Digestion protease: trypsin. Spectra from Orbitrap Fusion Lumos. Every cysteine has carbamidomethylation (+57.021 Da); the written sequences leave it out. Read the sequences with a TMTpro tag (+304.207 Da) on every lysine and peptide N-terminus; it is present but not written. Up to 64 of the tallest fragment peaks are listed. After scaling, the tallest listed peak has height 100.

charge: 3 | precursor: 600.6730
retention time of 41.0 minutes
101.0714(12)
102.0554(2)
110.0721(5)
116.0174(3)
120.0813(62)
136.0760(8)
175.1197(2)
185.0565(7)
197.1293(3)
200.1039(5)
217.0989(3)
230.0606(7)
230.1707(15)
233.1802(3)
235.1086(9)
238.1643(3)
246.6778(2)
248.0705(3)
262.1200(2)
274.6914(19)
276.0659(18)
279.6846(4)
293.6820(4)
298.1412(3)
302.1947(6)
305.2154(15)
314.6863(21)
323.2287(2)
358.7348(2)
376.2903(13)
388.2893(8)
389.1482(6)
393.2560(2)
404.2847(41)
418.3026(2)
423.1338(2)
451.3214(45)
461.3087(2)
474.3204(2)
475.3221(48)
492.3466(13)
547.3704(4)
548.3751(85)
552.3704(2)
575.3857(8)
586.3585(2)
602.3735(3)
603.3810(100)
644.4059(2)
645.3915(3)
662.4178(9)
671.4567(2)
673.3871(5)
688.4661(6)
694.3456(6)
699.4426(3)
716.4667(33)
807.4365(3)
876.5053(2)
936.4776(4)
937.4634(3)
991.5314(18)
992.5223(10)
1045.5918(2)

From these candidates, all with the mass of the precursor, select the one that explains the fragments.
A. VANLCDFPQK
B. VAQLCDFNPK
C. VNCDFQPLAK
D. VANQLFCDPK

B, namely VAQLCDFNPK. Count the b and y ions that match: 3 for A, 10 for B, 2 for C and 5 for D.

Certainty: 99%
Explained peaks: 451.32 -> y(1); 548.38 -> y(2); 274.69 -> y(2)++; 662.42 -> y(3); 404.28 -> b(1); 475.32 -> b(2); 603.38 -> b(3); 716.47 -> b(4); 876.51 -> b(5); 991.53 -> b(6); 644.41 -> y(3)-H2O; 645.39 -> y(3)-NH3; 586.36 -> b(3)-NH3; 699.44 -> b(4)-NH3; 376.29 -> a(1); 575.39 -> a(3); 688.47 -> a(4); 200.10 -> AQ internal; 248.07 -> CD-CO internal; 262.12 -> FN internal; 276.07 -> CD internal; 389.15 -> LCD internal; 423.13 -> CDF internal; 101.07 -> imm(Q); 120.08 -> imm(F); 305.22 -> whole tag